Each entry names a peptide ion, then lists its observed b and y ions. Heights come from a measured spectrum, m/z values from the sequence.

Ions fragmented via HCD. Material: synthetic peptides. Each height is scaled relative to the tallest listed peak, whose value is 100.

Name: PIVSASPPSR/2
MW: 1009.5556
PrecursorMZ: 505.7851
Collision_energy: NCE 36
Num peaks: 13
175.119 7 y1
211.144 53 b2
262.151 1 y2
310.213 8 b3
359.204 2 y3
397.245 3 b4
456.257 21 y4
457.259 4 y9 2+
543.289 20 y5
614.326 18 y6
701.358 74 y7
800.426 100 y8
913.510 15 y9

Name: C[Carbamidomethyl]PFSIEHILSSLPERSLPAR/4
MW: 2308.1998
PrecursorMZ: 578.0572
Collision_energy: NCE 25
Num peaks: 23
175.119 4 y1
258.091 18 b2
350.217 2 y6 2+
405.159 3 b3
436.192 64 b7 2+
463.264 3 y8 2+
480.284 2 y13 3+
492.734 43 b8 2+
519.806 2 y9 2+
525.970 15 y14 3+
549.276 13 b9 2+
563.322 9 y10 2+
568.985 2 y15 3+
592.792 5 b10 2+
606.838 44 y11 2+
635.690 12 y17 3+
656.340 8 b17 3+
663.380 100 y12 2+
684.713 51 y18 3+
719.922 29 y13 2+
734.318 6 b6
788.452 4 y14 2+
871.377 6 b7

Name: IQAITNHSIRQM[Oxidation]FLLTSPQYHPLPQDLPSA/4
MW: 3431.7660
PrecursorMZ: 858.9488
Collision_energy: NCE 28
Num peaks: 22
177.087 9 y2
242.150 13 b2
274.140 100 y3
313.187 14 b3
387.224 2 y4
705.370 6 b12 2+
727.362 4 y7
778.421 4 b7
778.904 7 b13 2+
832.765 6 b21 3+
835.446 9 b14 2+
865.453 7 b8
891.988 10 b15 2+
902.811 8 b23 3+
931.478 3 y24 3+
942.512 5 b16 2+
986.028 6 b17 2+
1016.190 35 b26 3+
1053.885 11 b27 3+
1180.115 3 b20 2+
1248.644 8 b21 2+
1353.713 7 b23 2+

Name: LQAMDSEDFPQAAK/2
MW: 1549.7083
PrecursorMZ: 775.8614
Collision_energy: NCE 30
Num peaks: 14
147.113 10 y1
218.150 5 y2
242.150 36 b2
289.187 5 y3
313.187 19 b3
514.298 29 y5
554.251 2 y10 2+
661.367 15 y6
776.394 100 y7
905.436 8 y8
992.468 13 y9
1107.495 15 y10
1238.536 11 y11
1309.573 21 y12

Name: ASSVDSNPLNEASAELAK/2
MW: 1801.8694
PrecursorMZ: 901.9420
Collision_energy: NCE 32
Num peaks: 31
147.113 7 y1
159.076 5 b2
218.150 12 y2
246.108 8 b3
331.234 12 y3
345.177 4 b4
460.204 9 b5
460.277 11 y4
466.738 1 y9 2+
531.314 11 y5
547.236 4 b6
571.806 14 y11 2+
618.346 21 y6
628.828 1 y12 2+
661.279 5 b7
689.383 20 y7
758.332 1 b8
818.425 15 y8
871.416 1 b9
932.468 23 y9
985.458 1 b10
1045.552 9 y10
1114.501 1 b11
1142.605 100 y11
1185.538 1 b12
1256.648 12 y12
1343.680 13 y13
1458.707 14 y14
1472.650 1 b15
1557.776 1 y15
1644.807 1 y16

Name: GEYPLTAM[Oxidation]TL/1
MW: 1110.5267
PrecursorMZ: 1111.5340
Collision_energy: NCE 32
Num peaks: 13
187.071 18 b2
233.150 11 y2
350.135 54 b3
380.185 45 y3
447.187 44 b4
552.270 16 y5
560.271 8 b5
661.319 18 b6
665.354 5 y6
732.356 26 b7
762.407 100 y7
879.392 9 b8
925.470 14 y8

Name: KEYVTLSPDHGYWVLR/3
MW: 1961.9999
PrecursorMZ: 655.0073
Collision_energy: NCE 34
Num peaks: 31
175.119 45 y1
211.108 1 b3 2+
258.145 22 b2
288.203 15 y2
387.271 10 y3
421.208 12 b3
465.751 52 y7 2+
520.277 12 b4
523.264 7 y8 2+
571.791 60 y9 2+
573.351 28 y4
585.793 3 b10 2+
614.304 5 b11 2+
615.307 59 y10 2+
621.324 6 b5
671.849 7 y11 2+
722.373 33 y12 2+
734.408 10 b6
736.414 26 y5
771.907 12 y13 2+
793.436 100 y6
821.440 8 b7
853.438 13 y14 2+
917.960 7 y15 2+
930.494 63 y7
1033.520 10 b9
1045.521 15 y8
1142.574 73 y9
1229.606 42 y10
1342.690 12 y11
1443.738 17 y12

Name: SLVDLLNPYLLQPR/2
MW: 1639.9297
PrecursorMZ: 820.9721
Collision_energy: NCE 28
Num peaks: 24
175.119 2 y1
201.123 17 b2
272.172 22 y2
300.192 6 b3
400.230 16 y3
415.219 18 b4
443.761 2 y7 2+
500.782 1 y8 2+
513.314 10 y4
528.303 23 b5
626.398 5 y5
641.387 13 b6
720.914 1 y12 2+
755.430 8 b7
789.462 4 y6
852.483 1 b8
886.515 100 y7
1000.557 71 y8
1015.546 2 b9
1113.641 30 y9
1128.630 2 b10
1226.726 6 y10
1341.753 15 y11
1440.821 3 y12